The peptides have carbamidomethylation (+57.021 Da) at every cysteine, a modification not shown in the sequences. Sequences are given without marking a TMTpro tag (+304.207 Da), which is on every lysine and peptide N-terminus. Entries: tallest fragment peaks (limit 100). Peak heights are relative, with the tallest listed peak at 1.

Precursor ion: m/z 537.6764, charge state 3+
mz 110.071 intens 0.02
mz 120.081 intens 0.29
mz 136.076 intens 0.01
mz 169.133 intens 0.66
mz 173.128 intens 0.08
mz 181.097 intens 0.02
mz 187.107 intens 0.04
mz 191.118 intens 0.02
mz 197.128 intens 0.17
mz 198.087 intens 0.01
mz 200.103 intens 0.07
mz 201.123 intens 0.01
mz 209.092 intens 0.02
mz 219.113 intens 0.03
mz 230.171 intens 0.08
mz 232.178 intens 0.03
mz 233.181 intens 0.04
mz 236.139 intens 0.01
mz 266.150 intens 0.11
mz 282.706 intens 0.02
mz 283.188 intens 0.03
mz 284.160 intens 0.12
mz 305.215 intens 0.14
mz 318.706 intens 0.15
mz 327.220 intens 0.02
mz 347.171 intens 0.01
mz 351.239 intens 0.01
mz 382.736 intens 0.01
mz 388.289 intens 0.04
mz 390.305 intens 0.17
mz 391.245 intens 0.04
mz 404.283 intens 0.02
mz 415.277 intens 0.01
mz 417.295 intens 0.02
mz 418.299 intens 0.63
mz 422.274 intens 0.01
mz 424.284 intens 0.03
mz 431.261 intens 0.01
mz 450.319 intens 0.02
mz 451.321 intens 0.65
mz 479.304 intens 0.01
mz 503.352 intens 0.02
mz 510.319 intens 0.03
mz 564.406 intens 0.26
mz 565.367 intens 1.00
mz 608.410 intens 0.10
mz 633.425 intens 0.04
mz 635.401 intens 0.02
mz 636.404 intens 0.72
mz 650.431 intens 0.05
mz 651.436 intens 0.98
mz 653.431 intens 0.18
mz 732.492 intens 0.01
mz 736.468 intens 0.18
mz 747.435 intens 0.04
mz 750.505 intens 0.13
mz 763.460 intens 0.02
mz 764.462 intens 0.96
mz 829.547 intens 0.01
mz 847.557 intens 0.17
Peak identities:
* 451.321 = y(1) +K
* 564.406 = y(2) +L
* 282.706 = y(2)^2
* 651.436 = y(3) +S
* 750.505 = y(4) +V
* 847.557 = y(5) +P
* 424.284 = y(5)^2
* 418.299 = b(1) +I
* 565.367 = b(2) +F
* 636.404 = b(3) +A
* 764.462 = b(4) +Q
* 633.425 = y(3)-18
* 732.492 = y(4)-18
* 829.547 = y(5)-18
* 415.277 = y(5)-18^2
* 479.304 = y(6)-18^2
* 747.435 = b(4)-17
* 390.305 = a(1)
* 608.410 = a(3)
* 736.468 = a(4)
* 169.133 = int. PV-28
* 173.128 = int. SL-28
* 187.107 = int. VS
* 191.118 = int. FA-28
* 197.128 = int. PV
* 200.103 = int. AQ
* 201.123 = int. SL
* 219.113 = int. FA
* 266.150 = int. PVS-18
* 284.160 = int. PVS
* 347.171 = int. FAQ
* 120.081 = imm. F
* 305.215 = whole tag
Proposed sequence: IFAQPVSLK (very strong, 99%)
Elemental formula: C64[13C]14H129N13[15N]4O18 | Precursor error: +1.3 ppm | Share of listed intensity explained: 89% | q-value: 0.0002 | Protein: Bromodomain-containing protein 1 (BRD1, O95696) | Species: Homo sapiens | Observed mass: 1610.007 Da | Order not fixed by the main ion series: none

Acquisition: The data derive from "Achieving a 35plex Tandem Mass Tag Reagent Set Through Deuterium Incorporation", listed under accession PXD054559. Origin (species): Homo sapiens. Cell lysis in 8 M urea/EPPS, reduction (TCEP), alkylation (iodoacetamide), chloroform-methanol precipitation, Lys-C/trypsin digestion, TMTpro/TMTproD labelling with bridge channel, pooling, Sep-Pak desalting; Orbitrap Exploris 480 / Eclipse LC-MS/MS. Recorded for this sample: material: cells. enzyme=trypsin. The data were collected using HCD fragmentation.